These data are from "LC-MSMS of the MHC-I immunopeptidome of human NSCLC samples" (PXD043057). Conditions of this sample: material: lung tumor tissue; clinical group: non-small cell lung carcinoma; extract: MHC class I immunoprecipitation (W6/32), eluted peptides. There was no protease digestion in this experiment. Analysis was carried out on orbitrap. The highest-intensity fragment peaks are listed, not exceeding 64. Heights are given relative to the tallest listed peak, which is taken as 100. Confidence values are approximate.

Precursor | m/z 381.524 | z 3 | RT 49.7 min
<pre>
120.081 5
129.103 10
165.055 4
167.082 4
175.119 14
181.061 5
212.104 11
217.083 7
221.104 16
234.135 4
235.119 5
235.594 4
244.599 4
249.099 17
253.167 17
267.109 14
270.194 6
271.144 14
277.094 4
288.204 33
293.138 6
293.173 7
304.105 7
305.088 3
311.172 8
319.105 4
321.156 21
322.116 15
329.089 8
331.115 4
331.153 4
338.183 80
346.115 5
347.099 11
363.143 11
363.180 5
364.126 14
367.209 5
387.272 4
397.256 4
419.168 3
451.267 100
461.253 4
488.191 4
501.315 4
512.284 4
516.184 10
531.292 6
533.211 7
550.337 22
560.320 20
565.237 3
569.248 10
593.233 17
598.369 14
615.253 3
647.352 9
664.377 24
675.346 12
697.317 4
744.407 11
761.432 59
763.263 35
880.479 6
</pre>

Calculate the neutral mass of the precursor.
Neutral mass: 1141.550 Da; formula: (m/z − 1.00728) × 3.

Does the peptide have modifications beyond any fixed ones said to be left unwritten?
No, none to report.

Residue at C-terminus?
Tyrosine, Y.

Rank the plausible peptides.
DEHPNVIRY (99%)

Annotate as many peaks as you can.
[(212.10, "internal-PN"), (217.08, "a2"), (235.12, "internal-HP"), (249.10, "internal-EH-H2O"), (267.11, "internal-EH"), (270.19, "internal-IR"), (311.17, "internal-PNV"), (321.16, "y2-NH3"), (338.18, "y2"), (364.13, "b3-H2O"), (451.27, "y3"), (550.34, "y4"), (565.24, "a5"), (593.23, "b5"), (647.35, "y5-NH3"), (664.38, "y5"), (744.41, "y6-NH3"), (761.43, "y6")]

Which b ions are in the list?
b5.